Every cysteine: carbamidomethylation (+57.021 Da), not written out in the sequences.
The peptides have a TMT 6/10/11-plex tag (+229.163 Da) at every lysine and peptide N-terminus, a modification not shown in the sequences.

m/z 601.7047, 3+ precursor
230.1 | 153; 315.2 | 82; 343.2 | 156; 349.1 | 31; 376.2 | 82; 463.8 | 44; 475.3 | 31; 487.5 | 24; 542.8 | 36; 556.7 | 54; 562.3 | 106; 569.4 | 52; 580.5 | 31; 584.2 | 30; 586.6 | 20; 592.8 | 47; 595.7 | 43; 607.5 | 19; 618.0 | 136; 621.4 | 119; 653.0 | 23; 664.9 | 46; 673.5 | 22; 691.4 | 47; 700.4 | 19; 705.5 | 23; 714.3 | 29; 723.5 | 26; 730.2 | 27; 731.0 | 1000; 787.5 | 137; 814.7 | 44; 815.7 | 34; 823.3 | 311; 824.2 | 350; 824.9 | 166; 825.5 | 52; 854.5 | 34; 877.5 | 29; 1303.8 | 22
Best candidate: LPEKWESVK
Confidence: secure, 99%
Modifications: only the fixed ones; Chemical formula: C76[13C]12H142N15[15N]3O21; Theoretical neutral mass: 1802.0911 Da; Precursor error: +0.7 ppm; Cleavages seen: 7 of 8; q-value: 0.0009; From protein: Ribosomal L1 domain-containing protein 1 (RSL1D1, O76021); Location: 241-249; Residues the ladder does not order: P2-E3
Fragment annotation:
731.0	y8^2
343.2	b1
618.0	y6^2
621.4	b6^2
562.3	y3
315.2	a1
376.2	y1
569.4	b3
691.4	y4
664.9	b7^2
463.8	b4^2
595.7	precursor-H2O^3
475.3	y2
714.3	b8^2
877.5	y5
705.5	b8-H2O^2

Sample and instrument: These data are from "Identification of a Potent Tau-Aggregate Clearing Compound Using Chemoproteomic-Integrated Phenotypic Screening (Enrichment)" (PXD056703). In terms of species, the sample is from Homo sapiens. Conditions of this sample: strain: SH-SY5Y; material: cell lysate; extract: streptavidin enrichment of probe-labelled proteins. Digest: trypsin. Recorded with CID fragmentation (instrument: Orbitrap Fusion Lumos). Fragment m/z values are accurate only to about 0.5.